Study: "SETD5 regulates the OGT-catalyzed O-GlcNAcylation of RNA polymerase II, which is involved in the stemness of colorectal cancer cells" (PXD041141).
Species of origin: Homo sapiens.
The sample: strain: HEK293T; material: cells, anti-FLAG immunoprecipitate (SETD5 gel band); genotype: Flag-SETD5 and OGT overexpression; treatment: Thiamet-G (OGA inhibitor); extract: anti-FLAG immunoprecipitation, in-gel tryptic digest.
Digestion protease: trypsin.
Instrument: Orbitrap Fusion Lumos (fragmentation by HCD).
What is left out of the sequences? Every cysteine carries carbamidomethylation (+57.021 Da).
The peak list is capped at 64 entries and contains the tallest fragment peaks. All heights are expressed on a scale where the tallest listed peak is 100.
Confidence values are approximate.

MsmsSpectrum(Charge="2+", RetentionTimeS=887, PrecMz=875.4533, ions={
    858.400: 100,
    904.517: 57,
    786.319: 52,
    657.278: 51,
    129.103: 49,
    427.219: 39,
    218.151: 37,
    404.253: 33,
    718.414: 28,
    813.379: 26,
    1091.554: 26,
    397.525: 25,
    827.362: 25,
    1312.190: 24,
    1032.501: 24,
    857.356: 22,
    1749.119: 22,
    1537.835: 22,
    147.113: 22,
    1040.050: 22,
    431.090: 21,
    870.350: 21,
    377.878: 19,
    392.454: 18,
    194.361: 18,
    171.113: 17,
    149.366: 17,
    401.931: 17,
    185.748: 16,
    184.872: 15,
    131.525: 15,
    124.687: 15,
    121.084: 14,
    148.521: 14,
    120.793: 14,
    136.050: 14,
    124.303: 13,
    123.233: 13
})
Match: KTSSDNNVSVTNVSVAK
Assignment confidence: 0.90
Elemental formula: C71H124N22O29; Monoisotopic mass: 1748.8905 Da; Precursor mass error: +0.9 ppm; Share of listed intensity explained: 25%; Protein match: RecQ-like DNA helicase BLM (BLM, P54132)
Assigned peaks:
* 129.103 = y1-H2O
* 147.113 = y1
* 218.151 = y2
* 404.253 = y4
* 718.414 = y7
* 904.517 = y9
* 1032.501 = b10